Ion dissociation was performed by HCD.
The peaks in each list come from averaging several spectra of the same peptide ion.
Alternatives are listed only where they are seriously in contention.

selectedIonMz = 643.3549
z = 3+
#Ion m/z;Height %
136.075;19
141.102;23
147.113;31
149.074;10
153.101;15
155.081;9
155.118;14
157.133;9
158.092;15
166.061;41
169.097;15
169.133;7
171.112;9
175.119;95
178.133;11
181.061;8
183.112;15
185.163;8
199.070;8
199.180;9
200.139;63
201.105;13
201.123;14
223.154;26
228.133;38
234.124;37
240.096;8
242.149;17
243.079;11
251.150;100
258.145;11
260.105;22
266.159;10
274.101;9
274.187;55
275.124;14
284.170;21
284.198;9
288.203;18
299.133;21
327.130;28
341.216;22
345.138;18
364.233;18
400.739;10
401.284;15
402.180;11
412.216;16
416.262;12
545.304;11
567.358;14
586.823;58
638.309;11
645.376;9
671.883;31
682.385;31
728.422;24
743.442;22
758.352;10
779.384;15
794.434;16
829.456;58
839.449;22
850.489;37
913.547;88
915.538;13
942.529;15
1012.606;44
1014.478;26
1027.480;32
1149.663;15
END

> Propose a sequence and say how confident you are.
IHLYDHHVGLVVEQLR, near certain

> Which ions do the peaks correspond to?
- imm. Y, 136.075
- y1-17, 158.092
- y1, 175.119
- a2, 223.154
- b2, 251.150
- y2, 288.203
- b3, 364.233
- y3, 416.262
- y4, 545.304
- y6, 743.442
- b6, 779.384
- y14^2, 839.449
- y8, 913.547
- y9, 1012.606
- y10, 1149.663

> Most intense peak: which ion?
m/z 251.150 = b2; the first 2 residues (IH), charge 1+.

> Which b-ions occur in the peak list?
b2, b3 and b6.

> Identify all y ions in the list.
y1, y2, y3, y4, y6, y8, y9, y10 and y14.

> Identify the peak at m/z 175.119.
Identity of m/z 175.119: y1 - the last residue (R), charge 1+.